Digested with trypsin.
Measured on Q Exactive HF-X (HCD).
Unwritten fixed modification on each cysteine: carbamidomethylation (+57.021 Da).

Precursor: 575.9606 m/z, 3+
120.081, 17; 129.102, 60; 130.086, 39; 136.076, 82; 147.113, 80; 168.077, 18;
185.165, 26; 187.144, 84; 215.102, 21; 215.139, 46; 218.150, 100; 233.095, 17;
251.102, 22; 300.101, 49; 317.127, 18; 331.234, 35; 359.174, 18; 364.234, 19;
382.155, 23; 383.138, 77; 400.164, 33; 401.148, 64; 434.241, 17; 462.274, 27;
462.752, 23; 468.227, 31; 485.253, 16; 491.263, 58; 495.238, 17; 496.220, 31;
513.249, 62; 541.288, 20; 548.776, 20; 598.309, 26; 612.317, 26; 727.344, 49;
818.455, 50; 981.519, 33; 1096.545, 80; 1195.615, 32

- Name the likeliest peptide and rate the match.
  #1 QGMTIVDYK(gg)NMLAK	99%

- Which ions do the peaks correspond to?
  y1 (147.113), y2 (218.150), y3 (331.234), y4 (462.274), y6 (818.455), y7 (981.519), y7^2 (491.263), y8 (1096.545), y8^2 (548.776), y9 (1195.615), y9^2 (598.309), b3 (317.127), y1-H2O (129.102), y1-NH3 (130.086), b2-H2O (168.077), b3-NH3 (300.101), b4-H2O (400.164), b4-NH3 (401.148), b5-H2O (513.249), b6-H2O (612.317), b7-H2O (727.344), int. TI-CO (187.144), int. VD (215.102), int. TI (215.139), int. MT (233.095), int. NML (359.174), imm Y (136.076)

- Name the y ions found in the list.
  y1, y2, y3, y4, y6, y7, y8 and y9.

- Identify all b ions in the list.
  b3.